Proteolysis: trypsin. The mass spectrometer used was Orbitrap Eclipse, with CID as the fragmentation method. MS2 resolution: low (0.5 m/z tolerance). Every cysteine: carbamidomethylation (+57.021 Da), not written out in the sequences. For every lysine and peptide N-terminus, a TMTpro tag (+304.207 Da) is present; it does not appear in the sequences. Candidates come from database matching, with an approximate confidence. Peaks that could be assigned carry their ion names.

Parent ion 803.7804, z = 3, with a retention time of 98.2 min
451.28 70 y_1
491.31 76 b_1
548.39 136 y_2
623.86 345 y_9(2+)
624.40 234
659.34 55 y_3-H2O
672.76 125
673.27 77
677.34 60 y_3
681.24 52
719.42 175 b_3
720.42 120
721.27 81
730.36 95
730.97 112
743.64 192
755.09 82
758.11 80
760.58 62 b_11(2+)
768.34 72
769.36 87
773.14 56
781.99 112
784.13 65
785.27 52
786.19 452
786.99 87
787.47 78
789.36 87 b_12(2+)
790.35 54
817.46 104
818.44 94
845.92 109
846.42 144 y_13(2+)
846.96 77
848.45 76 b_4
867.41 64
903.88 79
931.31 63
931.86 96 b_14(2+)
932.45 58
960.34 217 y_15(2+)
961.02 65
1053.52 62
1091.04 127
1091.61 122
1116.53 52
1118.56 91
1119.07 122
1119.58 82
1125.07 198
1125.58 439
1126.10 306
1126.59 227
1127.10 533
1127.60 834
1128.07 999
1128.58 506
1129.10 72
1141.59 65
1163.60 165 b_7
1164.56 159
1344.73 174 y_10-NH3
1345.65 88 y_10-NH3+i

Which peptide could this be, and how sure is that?
WLDELSDALATGREPK (0.99)

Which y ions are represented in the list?
y1, y2, y3, y9, y13 and y15.